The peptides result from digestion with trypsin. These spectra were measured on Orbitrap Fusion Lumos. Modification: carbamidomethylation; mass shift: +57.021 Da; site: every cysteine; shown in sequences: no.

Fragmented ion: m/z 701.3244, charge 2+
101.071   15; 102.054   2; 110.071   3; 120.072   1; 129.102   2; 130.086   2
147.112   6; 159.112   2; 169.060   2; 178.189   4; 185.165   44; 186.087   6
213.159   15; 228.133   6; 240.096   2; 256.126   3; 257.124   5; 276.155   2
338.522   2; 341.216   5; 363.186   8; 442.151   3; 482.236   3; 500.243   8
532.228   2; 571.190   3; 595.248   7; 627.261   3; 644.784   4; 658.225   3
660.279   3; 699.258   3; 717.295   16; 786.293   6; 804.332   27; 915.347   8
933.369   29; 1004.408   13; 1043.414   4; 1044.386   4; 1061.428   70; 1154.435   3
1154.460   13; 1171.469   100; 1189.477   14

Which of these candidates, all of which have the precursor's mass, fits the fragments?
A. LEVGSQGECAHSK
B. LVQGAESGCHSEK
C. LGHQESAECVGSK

Pick B, LVQGAESGCHSEK. The b and y ion matches total 2 for A, 15 for B and 2 for C.

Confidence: 0.99
Ion assignments: imm Q at 101.071; imm E at 102.054; imm H at 110.071; y1-H2O at 129.102; y1-NH3 at 130.086; y1 at 147.112; a2 at 185.165; int. QG at 186.087; b2 at 213.159; int. VQ at 228.133; int. QGA at 257.124; y2 at 276.155; b3 at 341.216; y3 at 363.186; int. SGCH at 442.151; y4-H2O at 482.236; y4 at 500.243; y11++ at 595.248; y12++ at 644.784; y5 at 660.279; y6 at 717.295; y7 at 804.332; y8-H2O at 915.347; y8 at 933.369; y9 at 1004.408; y10-H2O at 1043.414; y10 at 1061.428; y11-H2O at 1171.469; y11 at 1189.477